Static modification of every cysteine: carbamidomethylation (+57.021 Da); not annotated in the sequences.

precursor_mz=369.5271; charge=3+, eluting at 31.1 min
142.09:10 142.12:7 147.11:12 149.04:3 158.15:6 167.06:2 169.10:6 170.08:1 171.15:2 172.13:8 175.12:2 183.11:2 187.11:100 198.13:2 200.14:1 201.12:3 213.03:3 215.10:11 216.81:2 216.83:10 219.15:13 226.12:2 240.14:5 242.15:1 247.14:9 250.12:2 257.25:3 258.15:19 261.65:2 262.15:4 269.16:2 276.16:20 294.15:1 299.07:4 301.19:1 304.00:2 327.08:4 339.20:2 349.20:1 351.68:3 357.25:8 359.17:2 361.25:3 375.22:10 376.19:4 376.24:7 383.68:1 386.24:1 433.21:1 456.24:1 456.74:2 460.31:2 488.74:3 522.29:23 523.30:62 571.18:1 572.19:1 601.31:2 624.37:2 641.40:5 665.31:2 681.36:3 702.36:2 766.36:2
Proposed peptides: {"LQVTSHFM(ox)K": 0.90}
Formula: C49H79N13O14S
Monoisotopic mass: 1105.5590 Da
Mass error: +0.4 ppm
Explained intensity: 7%
Cleavages seen: 5 of 8
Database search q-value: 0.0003
Species: Danio rerio
Residues whose order the peaks leave open: L1-Q2, S5-F7
Fragment annotation: 147.11 is y1+; 242.15 is b2+; 294.15 is y2+; 351.68 is y6-CH4SO++; 383.68 is y6++; 433.21 is y7++; 488.74 is y8-NH3++; 601.31 is y5-CH4SO+; 665.31 is y5+; 702.36 is y6-CH4SO+; 766.36 is y6+

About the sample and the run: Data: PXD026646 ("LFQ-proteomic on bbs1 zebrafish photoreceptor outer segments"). The sample derives from Danio rerio. Conditions of this sample: material: photoreceptor outer segments (retina); genotype: bbs1 knockout; time: adult, 5 months; extract: sucrose gradient enriched outer segments. The protein sample was treated with trypsin for digestion. How were the spectra acquired? On Q Exactive HF, using HCD.